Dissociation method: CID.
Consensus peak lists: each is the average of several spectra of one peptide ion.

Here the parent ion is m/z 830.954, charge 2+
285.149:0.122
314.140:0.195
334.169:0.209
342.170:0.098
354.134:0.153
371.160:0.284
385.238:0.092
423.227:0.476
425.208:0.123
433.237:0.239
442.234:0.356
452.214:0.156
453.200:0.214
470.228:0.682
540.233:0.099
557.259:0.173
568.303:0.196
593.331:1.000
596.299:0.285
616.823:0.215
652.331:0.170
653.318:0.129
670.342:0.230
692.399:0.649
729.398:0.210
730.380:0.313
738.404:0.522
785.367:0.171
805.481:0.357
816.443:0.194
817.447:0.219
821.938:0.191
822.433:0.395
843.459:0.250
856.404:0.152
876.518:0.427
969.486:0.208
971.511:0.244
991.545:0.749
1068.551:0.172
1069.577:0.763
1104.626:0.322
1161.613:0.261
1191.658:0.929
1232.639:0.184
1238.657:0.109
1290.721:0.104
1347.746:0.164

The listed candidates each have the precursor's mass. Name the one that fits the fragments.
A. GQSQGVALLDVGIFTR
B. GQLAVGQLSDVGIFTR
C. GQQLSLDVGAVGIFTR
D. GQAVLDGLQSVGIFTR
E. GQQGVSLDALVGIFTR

GQQGVSLDALVGIFTR, option E.

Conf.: confident, 99%
Fragment annotation: QGV internal at 285.149; b_3 at 314.140; b_4-17 at 354.134; b_4 at 371.160; y_3 at 423.227; a_5 at 442.234; b_5-18 at 452.214; b_5-17 at 453.200; b_5 at 470.228; b_6-17 at 540.233; b_6 at 557.259; y_5 at 593.331; b_7-18 at 652.331; b_7-17 at 653.318; b_7 at 670.342; y_6 at 692.399; y_14-18^2+ at 729.398; y_14^2+ at 738.404; b_8 at 785.367; y_7 at 805.481; prec-18^2+ at 821.938; prec-17^2+ at 822.433; b_9 at 856.404; y_8 at 876.518; b_10 at 969.486; y_9 at 991.545; b_11 at 1068.551; y_10 at 1104.626; y_11 at 1191.658; b_13 at 1238.657; y_12 at 1290.721; y_13 at 1347.746